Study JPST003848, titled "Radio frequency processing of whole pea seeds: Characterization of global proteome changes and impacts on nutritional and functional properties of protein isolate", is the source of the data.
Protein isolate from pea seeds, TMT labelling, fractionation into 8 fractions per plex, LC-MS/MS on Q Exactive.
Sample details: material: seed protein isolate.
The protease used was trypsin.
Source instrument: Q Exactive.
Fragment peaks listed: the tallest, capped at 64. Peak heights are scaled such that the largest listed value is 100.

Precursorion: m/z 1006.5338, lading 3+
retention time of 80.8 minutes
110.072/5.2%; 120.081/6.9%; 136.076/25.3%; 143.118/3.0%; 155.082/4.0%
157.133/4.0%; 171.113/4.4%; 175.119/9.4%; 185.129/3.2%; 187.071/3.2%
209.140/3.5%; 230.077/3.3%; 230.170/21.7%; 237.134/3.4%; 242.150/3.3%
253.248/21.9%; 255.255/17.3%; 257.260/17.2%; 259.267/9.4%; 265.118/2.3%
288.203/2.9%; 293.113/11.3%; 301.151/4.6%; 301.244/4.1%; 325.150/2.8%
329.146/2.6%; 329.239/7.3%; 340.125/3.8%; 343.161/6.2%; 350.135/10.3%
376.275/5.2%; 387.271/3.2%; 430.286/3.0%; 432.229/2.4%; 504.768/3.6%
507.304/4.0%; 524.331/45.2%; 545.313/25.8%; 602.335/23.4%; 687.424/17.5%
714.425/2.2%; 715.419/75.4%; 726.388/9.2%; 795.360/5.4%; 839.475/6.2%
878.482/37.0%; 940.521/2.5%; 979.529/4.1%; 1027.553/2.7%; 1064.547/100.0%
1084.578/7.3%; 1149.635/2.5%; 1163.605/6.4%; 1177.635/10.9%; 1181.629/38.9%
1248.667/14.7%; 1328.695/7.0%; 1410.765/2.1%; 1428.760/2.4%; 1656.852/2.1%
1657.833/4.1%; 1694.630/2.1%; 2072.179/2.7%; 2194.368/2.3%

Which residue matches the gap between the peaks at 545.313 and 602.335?
Difference 57.022, in line with glycine (G) (residue mass 57.021).

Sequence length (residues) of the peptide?
A total of 27 residues.

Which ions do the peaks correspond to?
  1064.547 b8
  715.419 b5
  524.331 y4
  1181.629 y11
  878.482 b6
  545.313 b3
  136.076 immonium Y
  602.335 b4
  230.170 intact tag
  687.424 a5
  1248.667 b10
  293.113 YE internal
  1177.635 b9
  350.135 YEG internal
  175.119 y1
  726.388 y6
  329.239 b1
  1084.578 y10
  1328.695 y12
  120.081 immonium F
  839.475 y7
  343.161 IGGD internal
  110.072 immonium H
  171.113 GI internal
  301.244 a1
  157.133 IA-CO internal
  507.304 y4-NH3
  155.082 PG internal
  340.125 SDH internal
  209.140 HV-CO internal
  237.134 HV internal
  230.077 GGD internal
  242.150 GIA internal
  387.271 y3
  185.129 IA internal
  187.071 EG internal
  143.118 GI-CO internal
  430.286 b2
  288.203 y2
  1027.553 y9
  329.146 GGDV internal
  1149.635 a9
  940.521 y8
  265.118 YE-CO internal

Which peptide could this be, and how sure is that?
(tmt)-VTDGIYEGIAIGGDVFPGSTLSDHVLR (confident)